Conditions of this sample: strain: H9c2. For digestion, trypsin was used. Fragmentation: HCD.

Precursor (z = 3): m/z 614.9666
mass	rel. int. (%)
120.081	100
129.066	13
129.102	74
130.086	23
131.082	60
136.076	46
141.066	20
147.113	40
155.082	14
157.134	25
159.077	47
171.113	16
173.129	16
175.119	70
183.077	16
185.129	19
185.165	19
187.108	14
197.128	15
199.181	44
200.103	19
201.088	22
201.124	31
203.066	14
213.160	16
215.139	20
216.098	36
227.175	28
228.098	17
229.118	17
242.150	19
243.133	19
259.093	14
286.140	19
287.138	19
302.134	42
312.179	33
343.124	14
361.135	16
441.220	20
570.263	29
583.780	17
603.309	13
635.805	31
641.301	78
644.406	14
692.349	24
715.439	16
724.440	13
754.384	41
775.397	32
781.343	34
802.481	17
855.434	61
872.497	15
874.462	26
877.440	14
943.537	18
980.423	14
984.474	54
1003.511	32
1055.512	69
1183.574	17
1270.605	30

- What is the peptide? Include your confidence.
  GTSDVLSQAETLAEEHR (firm, 99%)

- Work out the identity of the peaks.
  175.119 -> y1 | 312.179 -> y2 | 441.220 -> y3 | 570.263 -> y4 | 641.301 -> y5 | 754.384 -> y6 | 855.434 -> y7 | 984.474 -> y8 | 1055.512 -> y9 | 1183.574 -> y10 | 1270.605 -> y11 | 635.805 -> y11++ | 692.349 -> y12++ | 159.077 -> b2 | 361.135 -> b4 | 583.780 -> y10-NH3++ | 141.066 -> b2-H2O | 228.098 -> b3-H2O | 343.124 -> b4-H2O | 131.082 -> a2 | 157.134 -> int. LA-CO | 173.129 -> int. LS-CO | 183.077 -> int. AE-H2O | 185.129 -> int. LA | 185.165 -> int. VL-CO | 197.128 -> int. TL-H2O | 200.103 -> int. QA | 201.088 -> int. AE | 201.124 -> int. LS | 203.066 -> int. SD | 213.160 -> int. VL | 215.139 -> int. TL | 216.098 -> int. SQ | 259.093 -> int. EE | 287.138 -> int. SQA | 302.134 -> int. SDV
Probably co-isolated: LLEVTADLAER, charge 2, m/z 615.34; its peaks: 227.175 -> b2 | 603.309 -> y5 | 775.397 -> y7 | 874.462 -> y8 | 1003.511 -> y9